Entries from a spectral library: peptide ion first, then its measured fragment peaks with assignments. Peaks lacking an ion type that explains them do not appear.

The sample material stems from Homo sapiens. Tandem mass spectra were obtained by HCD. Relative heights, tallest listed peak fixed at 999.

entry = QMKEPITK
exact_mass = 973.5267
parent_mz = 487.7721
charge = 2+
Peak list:
479.262 999 (p-NH3 2+)
478.766 840 (p-H2O 2+)
129.103 375 (y1-H2O)
248.161 346 (y2)
458.298 318 (y4)
147.113 205 (y1)
500.219 198 (b4-NH3)
715.435 183 (y6)
130.087 126 (y1-NH3)
710.360 105 (b6-NH3)
230.150 92 (y2-H2O)
569.333 88 (y5-H2O)
587.341 86 (y5)
709.368 84 (b6-H2O)
242.096 74 (b2-H2O)
499.233 62 (b4-H2O)
597.272 45 (b5-NH3)
183.150 45 (PI-CO internal)
232.112 43 (a2)
312.192 41 (PIT internal)
370.191 39 (b3-H2O)
846.469 35 (y7)
371.175 34 (b3-NH3)
810.418 33 (b7-H2O)
358.221 31 (y6 2+)
468.282 29 (KEPI internal)
440.289 27 (y4-H2O)
423.743 24 (y7 2+)
211.145 24 (PI internal)
828.436 23 (b7)
596.288 22 (b5-H2O)
258.145 22 (KE internal)
355.189 22 (b6-H2O 2+)
361.244 21 (y3)
294.181 20 (PIT-H2O internal)
240.134 19 (KE-H2O internal)
END
Confidence in the match: 99%

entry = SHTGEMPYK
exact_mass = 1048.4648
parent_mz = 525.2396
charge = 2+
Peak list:
225.098 999 (b2)
825.382 667 (y7)
724.332 453 (y6)
407.229 430 (y3)
110.072 374 (immonium H)
129.102 348 (y1-H2O)
147.113 324 (y1)
130.086 230 (y1-NH3)
136.076 207 (immonium Y)
538.267 195 (y4)
516.234 160 (p-H2O 2+)
326.147 159 (b3)
807.367 119 (y7-H2O)
310.176 75 (y2)
625.236 72 (b6-H2O)
308.137 70 (b3-H2O)
885.364 56 (b8-H2O)
197.104 50 (a2)
207.088 39 (b2-H2O)
288.117 33 (TGE internal)
END
Confidence in the match: 99%